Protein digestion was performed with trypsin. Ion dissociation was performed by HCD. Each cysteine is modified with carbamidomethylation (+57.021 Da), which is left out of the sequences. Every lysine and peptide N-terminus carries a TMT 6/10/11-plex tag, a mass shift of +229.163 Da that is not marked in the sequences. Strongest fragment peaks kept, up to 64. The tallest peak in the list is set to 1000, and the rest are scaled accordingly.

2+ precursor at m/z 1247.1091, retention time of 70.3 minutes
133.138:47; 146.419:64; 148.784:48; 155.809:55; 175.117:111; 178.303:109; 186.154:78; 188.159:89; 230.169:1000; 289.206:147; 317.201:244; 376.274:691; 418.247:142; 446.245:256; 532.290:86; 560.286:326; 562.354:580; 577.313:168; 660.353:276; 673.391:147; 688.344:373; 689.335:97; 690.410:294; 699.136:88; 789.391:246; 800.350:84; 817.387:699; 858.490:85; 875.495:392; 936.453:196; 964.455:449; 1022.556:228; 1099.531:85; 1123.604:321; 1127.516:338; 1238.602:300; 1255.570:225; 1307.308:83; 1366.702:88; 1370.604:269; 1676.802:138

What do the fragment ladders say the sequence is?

Precursor m/z 1247.1091, charge 2+, neutral mass 2492.204 Da.

Series: y; read from: C-terminus; start: water plus a proton (19.018):
y1 376.274: +357.256 = K(+229.16)
y2 562.354: +186.080 = W
y3 690.410: +128.056 = Q
y5 875.495: +185.085 = perhaps A + N, or G + Q (order unknown)
y6 1022.556: +147.061 = F
y7 1123.604: +101.048 = T
y9 1366.702: +243.098 = perhaps D + Q, or E + N, or G + W (order unknown)
From the final y ion to the full peptide (MH+): 1126.51 = an unassigned stretch

b fragments, read from the N-terminus, starting with one proton (1.007):
b1 317.201: +316.194 = S with the terminal +229.16
b2 446.245: +129.044 = E
b3 560.286: +114.041 = N
b4 688.344: +128.058 = Q
b5 817.387: +129.043 = E
b6 964.455: +147.068 = F
b7 1127.516: +163.061 = Y
b8 1255.570: +128.054 = Q
b9 1370.604: +115.034 = D

From these steps alone: SENQEFYQDTF[gap 185.085]QWK.

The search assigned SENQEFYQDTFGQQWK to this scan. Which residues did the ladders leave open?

185.085 Da is GQ, whose residues add up to 185.080.
Whole peptide: calculated 2492.201 Da, measured 2492.204.

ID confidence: very high
Annotation: {"230.169": "whole tag", "289.206": "a1", "317.201": "b1", "376.274": "y1", "418.247": "a2", "446.245": "b2", "532.290": "a3", "560.286": "b3", "562.354": "y2", "660.353": "a4", "673.391": "y3-NH3", "688.344": "b4", "690.410": "y3", "789.391": "a5", "800.350": "b5-NH3", "817.387": "b5", "875.495": "y5", "936.453": "a6", "964.455": "b6", "1022.556": "y6", "1123.604": "y7", "1127.516": "b7", "1238.602": "precursor-NH3 2+", "1255.570": "b8", "1366.702": "y9", "1370.604": "b9"}